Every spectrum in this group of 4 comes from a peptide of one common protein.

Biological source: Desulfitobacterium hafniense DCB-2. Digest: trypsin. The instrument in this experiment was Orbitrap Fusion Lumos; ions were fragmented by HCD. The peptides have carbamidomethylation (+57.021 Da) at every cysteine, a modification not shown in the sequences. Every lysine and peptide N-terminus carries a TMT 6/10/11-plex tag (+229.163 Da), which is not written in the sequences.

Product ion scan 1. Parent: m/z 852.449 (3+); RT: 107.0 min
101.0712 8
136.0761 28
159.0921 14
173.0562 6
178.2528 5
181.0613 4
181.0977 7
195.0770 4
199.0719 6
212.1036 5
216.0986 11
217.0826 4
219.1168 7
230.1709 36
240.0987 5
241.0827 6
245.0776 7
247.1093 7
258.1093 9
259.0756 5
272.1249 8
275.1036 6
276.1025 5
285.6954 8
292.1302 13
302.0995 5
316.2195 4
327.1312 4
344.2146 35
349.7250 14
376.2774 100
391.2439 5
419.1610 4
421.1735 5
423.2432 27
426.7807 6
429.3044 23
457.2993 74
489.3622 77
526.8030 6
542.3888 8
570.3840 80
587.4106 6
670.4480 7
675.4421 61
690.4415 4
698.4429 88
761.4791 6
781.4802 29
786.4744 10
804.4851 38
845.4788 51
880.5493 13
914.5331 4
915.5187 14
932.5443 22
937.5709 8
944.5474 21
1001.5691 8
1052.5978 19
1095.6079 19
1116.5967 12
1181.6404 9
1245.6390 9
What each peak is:
101.0712 imm Q
136.0761 imm Y
159.0921 imm W
173.0562 int(GD)
199.0719 int(ES-H2O)
216.0986 int(SQ)
217.0826 int(ES)
230.1709 intact tag
240.0987 int(QE-H2O)
245.0776 int(DE)
258.1093 int(QE)
272.1249 int(VGD)
276.1025 int(QM(+15.99))
292.1302 int(QY)
302.0995 int(GDE)
316.2195 a1
344.2146 b1
376.2774 y1
419.1610 int(M(+15.99)VGD)
421.1735 int(YQE)
429.3044 a2
457.2993 b2
489.3622 y2
542.3888 a3
570.3840 b3
670.4480 a4
675.4421 y3
698.4429 b4
781.4802 b5-CH4SO
786.4744 y4-H2O
804.4851 y4
845.4788 b5
880.5493 b6-CH4SO
914.5331 y5-H2O
915.5187 y5-NH3
932.5443 y5
937.5709 b7-CH4SO
944.5474 b6
1001.5691 b7
1052.5978 b8-CH4SO
1095.6079 y6
1116.5967 b8
1181.6404 b9-CH4SO
1245.6390 b9
Putative peptide: NIIQM(+15.99)VGDESQYQEWLK 99%

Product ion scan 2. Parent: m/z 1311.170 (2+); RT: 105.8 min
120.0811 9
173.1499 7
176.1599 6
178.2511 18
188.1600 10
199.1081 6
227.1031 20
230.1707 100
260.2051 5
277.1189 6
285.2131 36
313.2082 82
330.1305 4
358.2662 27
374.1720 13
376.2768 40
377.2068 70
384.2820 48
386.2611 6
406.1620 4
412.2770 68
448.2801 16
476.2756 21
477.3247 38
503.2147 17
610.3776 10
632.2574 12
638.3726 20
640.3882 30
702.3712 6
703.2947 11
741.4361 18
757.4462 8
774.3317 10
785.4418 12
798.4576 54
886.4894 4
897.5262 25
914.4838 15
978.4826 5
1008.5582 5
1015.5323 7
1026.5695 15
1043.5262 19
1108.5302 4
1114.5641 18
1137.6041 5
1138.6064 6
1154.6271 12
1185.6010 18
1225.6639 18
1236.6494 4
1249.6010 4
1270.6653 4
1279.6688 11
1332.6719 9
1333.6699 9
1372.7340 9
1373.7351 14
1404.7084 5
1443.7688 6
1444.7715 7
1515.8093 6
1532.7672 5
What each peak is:
120.0811 imm F
230.1707 intact tag
330.1305 int(EEA)
358.2662 y1-H2O
374.1720 int(PEF)
376.2768 y1
377.2068 b1
406.1620 int(EFE)
412.2770 b2-CH4SO
448.2801 a2
476.2756 b2
477.3247 y2
503.2147 int(PEFE)
632.2574 int(PEFEE)
638.3726 b4-CH4SO
640.3882 y3
702.3712 b4
703.2947 int(PEFEEA)
741.4361 y4
785.4418 b5-CH4SO
798.4576 y5
897.5262 y6
914.4838 b6-CH4SO
978.4826 b6
1008.5582 y7-H2O
1026.5695 y7
1043.5262 b7-CH4SO
1114.5641 y18-NH3^2
1137.6041 y8-NH3
1138.6064 y8-NH3 iso1
1154.6271 y8
1185.6010 b9-CH4SO
1225.6639 y9
1249.6010 b9
1332.6719 b10-CH4SO
1333.6699 b10-CH4SO iso1
1372.7340 y10
1373.7351 y10 iso1
1443.7688 y11
1444.7715 y11 iso1
Putative peptide: M(+15.99)VPEFEEAAFAQEVGTYTK 99%

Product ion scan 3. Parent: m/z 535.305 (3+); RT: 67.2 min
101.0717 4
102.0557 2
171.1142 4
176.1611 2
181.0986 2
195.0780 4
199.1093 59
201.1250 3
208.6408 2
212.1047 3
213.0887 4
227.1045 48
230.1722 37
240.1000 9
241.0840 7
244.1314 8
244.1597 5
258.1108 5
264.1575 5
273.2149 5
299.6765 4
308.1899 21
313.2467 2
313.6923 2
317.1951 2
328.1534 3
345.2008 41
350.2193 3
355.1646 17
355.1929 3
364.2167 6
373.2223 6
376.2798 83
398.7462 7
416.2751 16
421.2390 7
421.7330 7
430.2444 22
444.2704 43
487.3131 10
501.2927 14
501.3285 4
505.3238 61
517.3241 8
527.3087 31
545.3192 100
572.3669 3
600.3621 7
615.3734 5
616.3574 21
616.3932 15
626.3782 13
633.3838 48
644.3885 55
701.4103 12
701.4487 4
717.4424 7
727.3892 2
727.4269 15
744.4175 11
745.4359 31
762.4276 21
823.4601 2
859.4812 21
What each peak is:
101.0717 imm Q
102.0557 imm E
171.1142 int(TP-CO)
181.0986 int(TP-H2O)
199.1093 int(TP)
201.1250 int(VT)
227.1045 int(PE)
230.1722 intact tag
240.1000 int(EQ-H2O)
244.1597 y2-H2O^2
258.1108 int(EQ)
308.1899 y3-H2O^2
317.1951 y3^2
328.1534 int(TPE)
345.2008 b1
355.1646 int(PEQ)
376.2798 y1
416.2751 a2
421.2390 y5-H2O^2
421.7330 y5-NH3^2
430.2444 y5^2
444.2704 b2
487.3131 y2-H2O
505.3238 y2
517.3241 a3
527.3087 b3-H2O
545.3192 b3
615.3734 y3-H2O
616.3574 y3-NH3
616.3932 a4
626.3782 b4-H2O
633.3838 y3
644.3885 b4
717.4424 a5
727.4269 b5-H2O
744.4175 y4-H2O
745.4359 b5
762.4276 y4
859.4812 y5
Putative peptide: DVTVTPEQEK 99%

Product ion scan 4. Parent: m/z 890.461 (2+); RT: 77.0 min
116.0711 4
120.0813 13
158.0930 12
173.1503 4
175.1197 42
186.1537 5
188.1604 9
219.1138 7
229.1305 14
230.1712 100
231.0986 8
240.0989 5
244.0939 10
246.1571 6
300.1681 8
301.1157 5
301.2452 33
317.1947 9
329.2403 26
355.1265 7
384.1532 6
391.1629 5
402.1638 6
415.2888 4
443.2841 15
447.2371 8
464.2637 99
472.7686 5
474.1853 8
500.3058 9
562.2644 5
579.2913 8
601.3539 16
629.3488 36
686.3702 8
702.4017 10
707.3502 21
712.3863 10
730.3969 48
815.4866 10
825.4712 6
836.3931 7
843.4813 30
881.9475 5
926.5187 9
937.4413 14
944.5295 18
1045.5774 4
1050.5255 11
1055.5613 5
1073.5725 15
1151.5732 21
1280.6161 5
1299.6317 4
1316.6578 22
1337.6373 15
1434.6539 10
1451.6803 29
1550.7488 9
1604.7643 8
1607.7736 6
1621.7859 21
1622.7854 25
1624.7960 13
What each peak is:
120.0813 imm F
158.0930 y1-NH3
175.1197 y1
219.1138 int(FA)
229.1305 y2-NH3
230.1712 intact tag
231.0986 int(ET)
244.0939 int(QD)
246.1571 y2
300.1681 y3-NH3
301.1157 int(NGE)
301.2452 a1
317.1947 y3
329.2403 b1
391.1629 int(QDF)
402.1638 int(NGET)
415.2888 a2
443.2841 b2
447.2371 y4-NH3
464.2637 y4
474.1853 int(TEQD)
500.3058 b3
562.2644 y5-NH3
579.2913 y5
601.3539 a4
629.3488 b4
702.4017 a5
707.3502 y6
712.3863 b5-H2O
730.3969 b5
815.4866 a6
825.4712 b6-H2O
836.3931 y7
843.4813 b6
881.9475 precursor-NH3^2
926.5187 b7-H2O
937.4413 y8
944.5295 b7
1045.5774 a8
1050.5255 y9
1055.5613 b8-H2O
1073.5725 b8
1151.5732 y10
1280.6161 y11
1299.6317 b10-NH3
1316.6578 b10
1337.6373 y12
1434.6539 y13-NH3
1451.6803 y13
Putative peptide: VNGETITEQDFAAR 99%

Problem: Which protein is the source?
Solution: peptidylprolyl isomerase (Dhaf_0132, B8FZB8).

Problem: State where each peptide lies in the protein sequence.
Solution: VNGETITEQDFAAR (33-46), NIIQMVGDESQYQEWLK (109-125), DVTVTPEQEK (147-156), MVPEFEEAAFAQEVGTYTK (227-245).

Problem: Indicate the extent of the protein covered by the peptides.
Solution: Covered: 60 of 315 residues = 19%.